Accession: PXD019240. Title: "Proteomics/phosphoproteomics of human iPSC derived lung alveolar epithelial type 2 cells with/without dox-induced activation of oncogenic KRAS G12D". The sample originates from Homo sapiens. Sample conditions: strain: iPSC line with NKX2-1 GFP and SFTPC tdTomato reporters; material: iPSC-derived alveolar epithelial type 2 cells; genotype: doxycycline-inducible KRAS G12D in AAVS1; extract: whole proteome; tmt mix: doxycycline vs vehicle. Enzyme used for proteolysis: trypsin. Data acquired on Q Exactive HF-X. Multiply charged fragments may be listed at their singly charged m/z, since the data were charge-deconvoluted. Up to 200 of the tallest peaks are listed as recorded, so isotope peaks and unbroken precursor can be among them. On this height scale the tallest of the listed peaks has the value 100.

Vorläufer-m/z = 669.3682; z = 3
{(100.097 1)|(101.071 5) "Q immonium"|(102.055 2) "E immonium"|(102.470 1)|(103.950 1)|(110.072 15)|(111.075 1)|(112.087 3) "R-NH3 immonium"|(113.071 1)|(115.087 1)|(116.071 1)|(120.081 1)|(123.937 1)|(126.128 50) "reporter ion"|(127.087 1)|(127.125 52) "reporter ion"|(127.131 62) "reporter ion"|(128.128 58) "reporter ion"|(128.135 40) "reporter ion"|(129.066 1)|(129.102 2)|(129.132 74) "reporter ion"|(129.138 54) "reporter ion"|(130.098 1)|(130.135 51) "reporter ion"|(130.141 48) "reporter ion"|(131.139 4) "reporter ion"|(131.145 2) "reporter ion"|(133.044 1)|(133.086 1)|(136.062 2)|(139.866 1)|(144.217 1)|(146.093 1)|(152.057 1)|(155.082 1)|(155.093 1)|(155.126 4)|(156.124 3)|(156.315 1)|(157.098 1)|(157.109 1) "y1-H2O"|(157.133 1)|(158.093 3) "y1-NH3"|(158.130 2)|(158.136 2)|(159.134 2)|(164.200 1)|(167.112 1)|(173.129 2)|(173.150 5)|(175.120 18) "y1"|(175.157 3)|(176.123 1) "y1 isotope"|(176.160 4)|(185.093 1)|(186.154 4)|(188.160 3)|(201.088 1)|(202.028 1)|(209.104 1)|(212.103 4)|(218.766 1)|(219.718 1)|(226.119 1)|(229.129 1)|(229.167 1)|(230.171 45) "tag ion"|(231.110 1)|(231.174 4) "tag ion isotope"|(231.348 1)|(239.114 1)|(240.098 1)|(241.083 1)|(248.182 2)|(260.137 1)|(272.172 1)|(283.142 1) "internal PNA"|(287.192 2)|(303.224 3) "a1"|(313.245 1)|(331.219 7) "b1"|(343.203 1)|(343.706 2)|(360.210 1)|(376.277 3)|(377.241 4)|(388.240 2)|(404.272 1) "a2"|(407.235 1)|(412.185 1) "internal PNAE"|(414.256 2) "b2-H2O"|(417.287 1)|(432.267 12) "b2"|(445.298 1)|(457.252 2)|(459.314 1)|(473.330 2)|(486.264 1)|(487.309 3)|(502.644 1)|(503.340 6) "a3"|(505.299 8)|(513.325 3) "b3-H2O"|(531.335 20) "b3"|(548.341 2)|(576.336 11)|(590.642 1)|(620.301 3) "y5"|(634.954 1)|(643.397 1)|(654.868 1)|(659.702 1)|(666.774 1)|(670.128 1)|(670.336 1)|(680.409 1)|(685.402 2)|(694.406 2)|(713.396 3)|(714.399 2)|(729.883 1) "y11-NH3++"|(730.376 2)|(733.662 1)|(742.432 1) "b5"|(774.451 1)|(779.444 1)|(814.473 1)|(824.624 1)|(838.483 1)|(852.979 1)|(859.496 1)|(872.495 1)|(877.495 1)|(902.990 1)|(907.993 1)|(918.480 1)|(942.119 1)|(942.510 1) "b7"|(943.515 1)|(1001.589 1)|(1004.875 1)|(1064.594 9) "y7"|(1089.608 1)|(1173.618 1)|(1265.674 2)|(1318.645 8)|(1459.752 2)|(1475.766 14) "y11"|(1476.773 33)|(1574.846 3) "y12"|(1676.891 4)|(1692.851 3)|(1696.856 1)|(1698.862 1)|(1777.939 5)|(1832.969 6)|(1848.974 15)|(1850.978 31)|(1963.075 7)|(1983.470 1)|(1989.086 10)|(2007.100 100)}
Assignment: [TMT6plex]-TTVPNAESK[TMT6plex]STQER [confident]
Formula: C78[13C]8H146N22[15N]2O30
Calculated monoisotopic mass: 2005.0846 Da
Intensity explained: 62%